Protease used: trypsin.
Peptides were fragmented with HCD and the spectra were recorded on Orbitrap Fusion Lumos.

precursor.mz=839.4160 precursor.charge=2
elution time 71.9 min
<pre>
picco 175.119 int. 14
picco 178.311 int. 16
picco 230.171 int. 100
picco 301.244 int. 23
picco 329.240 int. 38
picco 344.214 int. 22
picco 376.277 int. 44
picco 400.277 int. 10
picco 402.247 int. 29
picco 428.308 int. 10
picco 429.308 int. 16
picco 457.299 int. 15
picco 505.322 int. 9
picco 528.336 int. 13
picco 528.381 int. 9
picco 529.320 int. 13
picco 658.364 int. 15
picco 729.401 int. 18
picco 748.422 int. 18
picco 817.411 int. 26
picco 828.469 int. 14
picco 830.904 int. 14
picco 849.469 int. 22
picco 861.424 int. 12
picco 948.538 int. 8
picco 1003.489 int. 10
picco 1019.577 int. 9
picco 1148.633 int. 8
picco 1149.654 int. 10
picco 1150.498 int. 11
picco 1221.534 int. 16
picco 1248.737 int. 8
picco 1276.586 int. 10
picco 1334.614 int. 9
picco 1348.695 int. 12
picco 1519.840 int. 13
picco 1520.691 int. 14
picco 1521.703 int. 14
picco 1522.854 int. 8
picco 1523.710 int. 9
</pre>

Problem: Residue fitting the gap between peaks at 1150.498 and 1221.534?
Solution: The distance between the peaks is 71.036, which fits the residue mass of alanine (A), 71.037.

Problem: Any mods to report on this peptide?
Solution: Yes, the following: a TMT 6/10/11-plex tag on the N-terminus and carbamidomethylation on C4.

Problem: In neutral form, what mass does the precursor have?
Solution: Using (m/z − 1.00728) × 2, the mass is 1676.817 Da.

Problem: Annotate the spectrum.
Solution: [(175.119, "y1"), (230.171, "intact tag"), (344.214, "b1"), (402.247, "y3"), (429.308, "a2"), (457.299, "b2"), (528.336, "b3"), (817.411, "b5"), (830.904, "p-NH3++"), (861.424, "y7"), (1003.489, "b6"), (1150.498, "y9"), (1221.534, "y10"), (1276.586, "b9"), (1334.614, "y11")]

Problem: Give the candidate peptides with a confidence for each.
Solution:
* (tmt)-NLAC(cam)EWASDNIR 0.99

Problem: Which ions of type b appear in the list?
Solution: b1, b2, b3, b5, b6 and b9.

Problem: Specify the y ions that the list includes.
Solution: y1, y3, y7, y9, y10 and y11.

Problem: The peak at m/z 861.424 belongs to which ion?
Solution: Peak at m/z 861.424, assigned y7: the last 7 residues (WASDNIR), charge 1+.